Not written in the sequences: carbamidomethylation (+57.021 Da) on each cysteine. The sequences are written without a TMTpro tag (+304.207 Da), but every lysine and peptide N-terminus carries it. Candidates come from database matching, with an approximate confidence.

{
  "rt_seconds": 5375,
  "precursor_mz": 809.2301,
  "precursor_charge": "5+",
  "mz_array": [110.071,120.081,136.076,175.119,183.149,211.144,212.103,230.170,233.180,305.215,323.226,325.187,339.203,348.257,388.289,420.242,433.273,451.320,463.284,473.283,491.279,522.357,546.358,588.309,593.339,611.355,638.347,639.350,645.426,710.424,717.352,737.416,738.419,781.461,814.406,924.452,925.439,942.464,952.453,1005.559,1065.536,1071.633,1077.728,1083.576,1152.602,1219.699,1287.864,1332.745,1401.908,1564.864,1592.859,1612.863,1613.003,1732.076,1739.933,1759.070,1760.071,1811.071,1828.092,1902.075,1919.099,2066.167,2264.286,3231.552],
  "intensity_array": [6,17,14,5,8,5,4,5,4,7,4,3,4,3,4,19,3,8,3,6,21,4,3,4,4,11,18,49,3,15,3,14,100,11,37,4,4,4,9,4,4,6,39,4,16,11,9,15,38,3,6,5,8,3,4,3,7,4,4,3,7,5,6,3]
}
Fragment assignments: y1 175.119; y4 473.283; y5 588.309; y6 717.352; y7 814.406; y8 942.464; y10 1152.602; b1 433.273; b2 546.358; b3 645.426; b4 1077.728; b6 1287.864; b7 1401.908; b9 1613.003; b10 1760.071; y8-18 924.452; y8-17 925.439; b11-18 1902.075; a10 1732.076; int PLN 325.187; int PLQ 339.203; immonium F 120.081; immonium Y 136.076; tag ion 305.215
Suggested sequence: QIVKPLNPNFCFLQCTSAYPLQPEDANLR
Confidence in the match: high, 99%
PTMs: only the fixed ones
Formula: C169[13C]14H287N43[15N]4O51S2
Theoretical neutral mass: 4041.1102 Da
Mass error: +1.0 ppm
Backbone bonds with an ion: 15 of 28
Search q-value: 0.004
Cleavage: one end was not made by the enzyme

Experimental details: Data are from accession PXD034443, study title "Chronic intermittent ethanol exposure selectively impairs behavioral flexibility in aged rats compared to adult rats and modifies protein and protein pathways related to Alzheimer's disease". Material from Rattus norvegicus was analysed. The sample: material: hippocampus; time: aged (70 weeks old at start); tmt mix: ethanol gavage and water gavage rats; fraction: 5. Digestion enzyme: trypsin. Acquisition was done on Q Exactive HF.